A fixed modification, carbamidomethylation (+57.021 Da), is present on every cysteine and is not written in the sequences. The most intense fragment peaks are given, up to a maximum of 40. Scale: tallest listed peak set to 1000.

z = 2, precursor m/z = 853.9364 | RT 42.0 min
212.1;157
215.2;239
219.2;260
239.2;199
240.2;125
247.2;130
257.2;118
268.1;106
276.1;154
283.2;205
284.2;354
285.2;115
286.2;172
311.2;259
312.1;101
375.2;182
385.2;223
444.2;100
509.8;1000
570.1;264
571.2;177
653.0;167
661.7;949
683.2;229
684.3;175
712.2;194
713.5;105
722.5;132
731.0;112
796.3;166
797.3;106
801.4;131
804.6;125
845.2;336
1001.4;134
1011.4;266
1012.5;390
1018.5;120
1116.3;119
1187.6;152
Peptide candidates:
#1 VFQQADSLMNELRR [90%]
Formula: C72H119N23O23S
Calculated monoisotopic mass: 1705.8570 Da
Explained intensity: 30%
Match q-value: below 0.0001
Organism: Bacillus subtilis
Residues the ladder does not order: Q4-D6, S7-E11, L12-R14
Annotated peaks: 219.2 -> a2; 247.2 -> b2; 375.2 -> b3; 444.2 -> y3; 509.8 -> y8(2+); 731.0 -> y12(2+); 801.4 -> y6-NH3; 804.6 -> y13(2+); 845.2 -> p-H2O(2+); 1018.5 -> y8; 1187.6 -> y10-NH3

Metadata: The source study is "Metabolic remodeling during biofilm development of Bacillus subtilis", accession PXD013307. The sample derives from Bacillus subtilis subsp. subtilis NCIB 3610 = ATCC 6051 = DSM 10. The sample: strain: NCIB 3610; material: pellicle biofilm cells; time: 28 h. Proteins were digested with trypsin. Which fragmentation method? HCD. Fragments were measured at unit resolution, so match them within 0.5 m/z.